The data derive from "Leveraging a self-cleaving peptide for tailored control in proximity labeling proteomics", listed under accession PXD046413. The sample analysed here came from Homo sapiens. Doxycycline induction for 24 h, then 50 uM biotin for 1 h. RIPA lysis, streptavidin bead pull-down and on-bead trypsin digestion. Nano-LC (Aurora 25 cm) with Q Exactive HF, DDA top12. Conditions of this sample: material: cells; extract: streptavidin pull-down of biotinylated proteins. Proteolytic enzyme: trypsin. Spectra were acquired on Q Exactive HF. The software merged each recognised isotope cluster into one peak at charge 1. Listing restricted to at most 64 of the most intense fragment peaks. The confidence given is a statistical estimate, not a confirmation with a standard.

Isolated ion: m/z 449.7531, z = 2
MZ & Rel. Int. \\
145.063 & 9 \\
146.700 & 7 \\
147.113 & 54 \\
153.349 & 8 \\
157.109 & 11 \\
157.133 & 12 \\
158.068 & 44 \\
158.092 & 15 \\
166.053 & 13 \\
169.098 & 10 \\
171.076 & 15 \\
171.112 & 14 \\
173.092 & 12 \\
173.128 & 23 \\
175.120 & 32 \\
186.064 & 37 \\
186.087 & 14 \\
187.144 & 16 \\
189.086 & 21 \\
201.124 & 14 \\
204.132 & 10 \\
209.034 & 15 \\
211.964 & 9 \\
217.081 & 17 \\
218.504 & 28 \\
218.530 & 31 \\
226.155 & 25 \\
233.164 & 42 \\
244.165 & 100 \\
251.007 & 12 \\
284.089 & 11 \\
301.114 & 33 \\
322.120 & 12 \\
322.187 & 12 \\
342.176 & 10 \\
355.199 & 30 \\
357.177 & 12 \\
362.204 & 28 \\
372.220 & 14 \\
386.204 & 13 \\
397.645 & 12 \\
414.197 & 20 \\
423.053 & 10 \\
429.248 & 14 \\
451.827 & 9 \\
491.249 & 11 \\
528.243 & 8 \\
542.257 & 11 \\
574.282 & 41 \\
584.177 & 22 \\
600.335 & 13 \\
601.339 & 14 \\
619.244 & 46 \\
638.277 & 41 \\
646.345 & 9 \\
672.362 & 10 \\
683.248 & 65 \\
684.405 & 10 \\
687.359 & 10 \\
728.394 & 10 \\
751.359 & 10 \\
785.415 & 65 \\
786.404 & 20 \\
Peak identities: 147.11 [y(1)] | 171.11 [b(2)] | 226.16 [y(2)-H2O] | 244.17 [y(2)] | 301.11 [int(GQD)] | 355.20 [y(3)-NH3] | 357.18 [int(QDI)] | 372.22 [y(3)] | 386.20 [a(4)] | 414.20 [b(4)] | 600.34 [y(5)] | 728.39 [y(6)] | 785.42 [y(7)]
Proposed peptides: {"IGQDIQPK": "very high"}
Modified residues: none
Chemical formula: C39H67N11O13
Calculated mass: 897.4920 Da
Mass error: -0.4 ppm
Cleavages seen: 7 of 7
Organism: Homo sapiens